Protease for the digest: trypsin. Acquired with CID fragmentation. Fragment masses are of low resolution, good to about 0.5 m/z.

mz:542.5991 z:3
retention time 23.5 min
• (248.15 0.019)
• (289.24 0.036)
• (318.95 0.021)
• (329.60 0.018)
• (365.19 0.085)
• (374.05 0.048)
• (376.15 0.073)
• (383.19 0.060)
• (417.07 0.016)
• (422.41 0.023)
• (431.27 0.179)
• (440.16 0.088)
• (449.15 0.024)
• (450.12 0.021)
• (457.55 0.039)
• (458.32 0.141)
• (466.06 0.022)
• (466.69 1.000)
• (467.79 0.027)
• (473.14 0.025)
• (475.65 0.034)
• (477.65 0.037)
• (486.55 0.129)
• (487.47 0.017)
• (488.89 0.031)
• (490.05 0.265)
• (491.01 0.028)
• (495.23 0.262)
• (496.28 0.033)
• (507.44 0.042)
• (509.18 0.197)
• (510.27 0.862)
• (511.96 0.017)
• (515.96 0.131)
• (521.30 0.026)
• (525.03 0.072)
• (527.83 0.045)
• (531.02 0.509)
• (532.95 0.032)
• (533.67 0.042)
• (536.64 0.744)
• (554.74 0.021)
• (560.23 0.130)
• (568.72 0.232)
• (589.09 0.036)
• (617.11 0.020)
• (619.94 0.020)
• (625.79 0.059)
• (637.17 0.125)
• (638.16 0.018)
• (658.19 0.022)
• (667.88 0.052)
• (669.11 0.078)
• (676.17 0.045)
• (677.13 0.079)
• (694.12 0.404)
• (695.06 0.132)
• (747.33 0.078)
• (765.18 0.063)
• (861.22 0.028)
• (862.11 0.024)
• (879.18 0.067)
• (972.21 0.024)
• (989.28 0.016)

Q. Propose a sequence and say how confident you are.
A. (+229.16)-QSSGSANAGFNSNR (confident)

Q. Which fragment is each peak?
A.
376.15 y(3)
383.19 y(7)(2+)
431.27 b(7)(2+) or y(8)-H2O(2+)
440.16 y(8)(2+)
466.69 b(8)(2+)
475.65 y(9)(2+)
486.55 b(9)-H2O(2+) or b(9)-NH3(2+)
490.05 y(4)
491.01 y(4)+i
495.23 b(9)(2+)
510.27 y(10)-H2O(2+)
536.64 p-H2O(3+)
560.23 b(10)-H2O(2+) or b(10)-NH3(2+)
568.72 b(10)(2+)
589.09 b(4)
637.17 y(5)
638.16 y(5)+i
658.19 b(5)-H2O
677.13 y(6)-NH3
694.12 y(6)
695.06 y(6)+i
765.18 y(7)
861.22 b(7)
879.18 y(8)
989.28 b(9)

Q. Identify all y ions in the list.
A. y3, y4, y5, y6, y7, y8 and y9.